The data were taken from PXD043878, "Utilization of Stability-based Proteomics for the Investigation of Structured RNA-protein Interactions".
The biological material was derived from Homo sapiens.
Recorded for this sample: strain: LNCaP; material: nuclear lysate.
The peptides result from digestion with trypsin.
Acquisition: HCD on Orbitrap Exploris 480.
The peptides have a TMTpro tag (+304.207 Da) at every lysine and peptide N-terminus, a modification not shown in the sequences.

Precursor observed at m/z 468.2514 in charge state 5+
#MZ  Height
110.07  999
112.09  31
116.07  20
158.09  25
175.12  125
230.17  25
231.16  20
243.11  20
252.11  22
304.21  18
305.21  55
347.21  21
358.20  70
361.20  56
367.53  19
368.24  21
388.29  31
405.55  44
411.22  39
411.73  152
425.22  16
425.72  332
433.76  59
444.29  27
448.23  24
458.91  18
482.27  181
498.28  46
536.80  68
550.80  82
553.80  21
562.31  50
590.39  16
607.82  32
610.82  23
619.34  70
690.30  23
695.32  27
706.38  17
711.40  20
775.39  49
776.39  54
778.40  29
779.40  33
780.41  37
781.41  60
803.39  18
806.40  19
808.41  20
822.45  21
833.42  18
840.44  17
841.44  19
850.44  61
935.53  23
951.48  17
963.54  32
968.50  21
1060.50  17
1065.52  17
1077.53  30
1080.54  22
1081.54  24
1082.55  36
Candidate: RMEELHNQEMQKR
Confidence: 99%
Mods: only the fixed ones
Molecular formula: C85[13C]14H167N27[15N]4O29S2
Monoisotopic mass: 2336.2338 Da
Explained intensity: 69%
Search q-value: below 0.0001
From protein: Splicing factor, proline- and glutamine-rich (SFPQ, P23246)
Taxon: Homo sapiens
Precursor neutral mass: 2336.221 Da
Peak assignments:
175.12  y1
304.21  y2^2
368.24  y3^2
433.76  y4^2
498.28  y5^2
562.31  y6^2
619.34  y7^2
458.91  y8^3
231.16  b1^2
361.20  b3^2
850.44  b4
425.72  b4^2
482.27  b5^2
550.80  b6^2
367.53  b6^3
607.82  b7^2
405.55  b7^3
448.23  b8^3
158.09  y1-NH3
590.39  y2-NH3
553.80  y6-NH3^2
610.82  y7-NH3^2
833.42  b4-NH3
822.45  a4
243.11  internal NQ
252.11  internal HN
110.07  imm H
112.09  imm R-NH3
305.21  intact tag